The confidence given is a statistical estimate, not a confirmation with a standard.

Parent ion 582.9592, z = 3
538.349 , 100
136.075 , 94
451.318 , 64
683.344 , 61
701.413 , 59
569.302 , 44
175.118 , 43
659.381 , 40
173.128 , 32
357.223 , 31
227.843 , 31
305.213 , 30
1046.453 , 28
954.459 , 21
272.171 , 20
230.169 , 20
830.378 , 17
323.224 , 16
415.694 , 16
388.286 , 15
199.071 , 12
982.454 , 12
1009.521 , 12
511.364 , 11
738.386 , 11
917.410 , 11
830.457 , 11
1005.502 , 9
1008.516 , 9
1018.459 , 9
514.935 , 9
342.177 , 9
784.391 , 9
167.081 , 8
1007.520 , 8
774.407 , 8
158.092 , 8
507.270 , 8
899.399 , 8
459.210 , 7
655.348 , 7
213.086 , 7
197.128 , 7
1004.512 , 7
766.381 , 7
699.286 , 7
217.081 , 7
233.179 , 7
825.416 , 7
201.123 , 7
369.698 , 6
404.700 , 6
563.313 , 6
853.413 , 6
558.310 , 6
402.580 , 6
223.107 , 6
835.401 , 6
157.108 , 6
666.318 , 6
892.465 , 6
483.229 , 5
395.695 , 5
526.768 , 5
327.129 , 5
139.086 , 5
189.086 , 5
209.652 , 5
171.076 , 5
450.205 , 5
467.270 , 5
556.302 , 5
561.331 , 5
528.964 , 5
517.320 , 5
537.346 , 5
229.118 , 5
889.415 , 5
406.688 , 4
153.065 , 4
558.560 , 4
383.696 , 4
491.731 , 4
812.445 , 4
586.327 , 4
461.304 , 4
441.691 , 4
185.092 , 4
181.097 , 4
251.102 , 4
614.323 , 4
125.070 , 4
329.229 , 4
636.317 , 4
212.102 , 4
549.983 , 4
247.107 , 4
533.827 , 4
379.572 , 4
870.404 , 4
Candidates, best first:
#1 SIRPDNM[Oxidation]SEYSK[TMTpro] (prob. 0.99)
Mods: oxidation on M7 and a TMTpro tag on K12 | Elemental formula: C67[13C]7H120N18[15N]2O26S | Matched intensity: 59% | Cleavages seen: 9 of 11 | Observed mass: 1745.856 Da | Order taken from the database: S1-I2, P4-D5
Ions assigned:
  451.318 y1 +K[TMTpro]
  538.349 y2 +S
  701.413 y3 +Y
  830.457 y4 +E
  201.123 b2 +SI
  357.223 b3 +R
  569.302 b5 +PD
  683.344 b6 +N
  342.177 b6^2+
  830.378 b7 +M[Oxidation]
  415.694 b7^2+
  917.410 b8 +S
  459.210 b8^2+
  1046.453 b9 +E
  812.445 y4-H2O
  666.318 b6-NH3
  766.381 b7-CH4SO
  406.688 b7-H2O^2+
  853.413 b8-CH4SO
  899.399 b8-H2O
  450.205 b8-H2O^2+
  982.454 b9-CH4SO
  173.128 a2
  329.229 a3
  655.348 a6
  889.415 a8
  1018.459 a9
  185.092 int(PD-CO)
  189.086 int(SE-CO)
  199.071 int(SE-H2O)
  213.086 int(PD)
  217.081 int(SE)
  223.107 int(YS-CO)
  251.102 int(YS)
  327.129 int(PDN)
  483.229 int(RPDN)
  136.075 imm. Y
  305.213 cleaved tag

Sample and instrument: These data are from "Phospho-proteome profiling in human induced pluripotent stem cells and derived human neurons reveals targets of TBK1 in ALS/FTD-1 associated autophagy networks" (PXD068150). Source species: Homo sapiens. Enzymatic digestion was performed using trypsin. Dissociation method: HCD.